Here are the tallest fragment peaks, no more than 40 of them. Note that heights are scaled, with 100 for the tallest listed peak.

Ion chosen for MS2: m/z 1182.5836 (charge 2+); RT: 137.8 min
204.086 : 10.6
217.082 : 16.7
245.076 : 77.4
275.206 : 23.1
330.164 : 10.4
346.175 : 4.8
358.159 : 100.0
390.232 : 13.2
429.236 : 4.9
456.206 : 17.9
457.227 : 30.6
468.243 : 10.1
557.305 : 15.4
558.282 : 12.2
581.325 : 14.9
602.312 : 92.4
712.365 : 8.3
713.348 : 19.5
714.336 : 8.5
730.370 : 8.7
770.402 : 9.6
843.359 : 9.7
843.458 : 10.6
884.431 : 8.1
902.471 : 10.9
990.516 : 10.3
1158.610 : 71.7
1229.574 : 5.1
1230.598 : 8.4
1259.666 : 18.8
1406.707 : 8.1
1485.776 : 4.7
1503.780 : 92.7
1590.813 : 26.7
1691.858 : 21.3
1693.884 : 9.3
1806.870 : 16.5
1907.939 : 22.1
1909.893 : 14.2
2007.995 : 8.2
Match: N(deam)EIVTDTSPFTPAFLQPDDKK - highly likely
Modified residues: deamidation on N1
Molecular formula: C106H162N24O37
Matched intensity: 84%
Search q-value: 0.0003
Observed mass: 2363.153 Da
Fragment matches: [(217.082, "a2"), (245.076, "b2"), (275.206, "y2"), (330.164, "a3"), (346.175, "int(PFT)"), (358.159, "b3"), (390.232, "y3"), (456.206, "int(PDDK)"), (457.227, "b4"), (557.305, "int(PAFLQ)"), (602.312, "y5"), (712.365, "y6-H2O"), (713.348, "y6-NH3"), (730.370, "y6"), (843.359, "b8-H2O"), (843.458, "y7"), (990.516, "y8"), (1158.610, "y10"), (1259.666, "y11"), (1485.776, "y13-H2O"), (1503.780, "y13"), (1590.813, "y14"), (1691.858, "y15"), (1806.870, "y16"), (1907.939, "y17")]

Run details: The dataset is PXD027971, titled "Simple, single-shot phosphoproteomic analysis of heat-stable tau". The study covers Macaca mulatta and Rattus norvegicus. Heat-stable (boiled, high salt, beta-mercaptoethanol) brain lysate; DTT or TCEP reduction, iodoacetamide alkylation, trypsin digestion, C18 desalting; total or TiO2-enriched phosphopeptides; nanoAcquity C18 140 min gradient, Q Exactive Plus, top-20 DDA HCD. Sample conditions: material: dorsolateral prefrontal cortex; time: 15.5 years of age; age group: young; extract: heat-stable fraction, total lysate (unenriched). Protease: trypsin.